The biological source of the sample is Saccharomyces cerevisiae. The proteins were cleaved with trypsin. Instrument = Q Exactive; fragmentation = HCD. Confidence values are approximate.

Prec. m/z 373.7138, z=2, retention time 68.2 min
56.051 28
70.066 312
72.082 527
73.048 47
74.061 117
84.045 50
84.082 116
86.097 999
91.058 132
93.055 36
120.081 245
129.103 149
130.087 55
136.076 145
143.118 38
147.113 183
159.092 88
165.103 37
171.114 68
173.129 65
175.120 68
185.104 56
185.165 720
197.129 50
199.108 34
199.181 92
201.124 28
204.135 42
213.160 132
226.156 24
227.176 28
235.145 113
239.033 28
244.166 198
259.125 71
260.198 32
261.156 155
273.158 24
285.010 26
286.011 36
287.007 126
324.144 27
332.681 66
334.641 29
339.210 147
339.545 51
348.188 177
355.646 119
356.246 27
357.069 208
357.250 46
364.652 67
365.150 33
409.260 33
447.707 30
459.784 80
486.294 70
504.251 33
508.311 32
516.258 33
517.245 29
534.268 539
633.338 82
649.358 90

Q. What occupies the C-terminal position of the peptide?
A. K, that is, lysine.

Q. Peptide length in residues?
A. Its length is 7 residues.

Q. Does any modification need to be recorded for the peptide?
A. Nope.

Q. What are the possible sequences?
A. LVWSGGK - confident

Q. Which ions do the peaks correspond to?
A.
  72.082 imm(V)
  84.082 imm(K-NH3)
  86.097 imm(L/I)
  129.103 y1-H2O
  130.087 y1-NH3
  147.113 y1
  159.092 imm(W)
  185.165 a2
  204.135 y2
  213.160 b2
  259.125 y5-NH3++
  261.156 y3
  348.188 y4
  516.258 y5-H2O
  517.245 y5-NH3
  534.268 y5
  633.338 y6

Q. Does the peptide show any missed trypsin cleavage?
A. None present.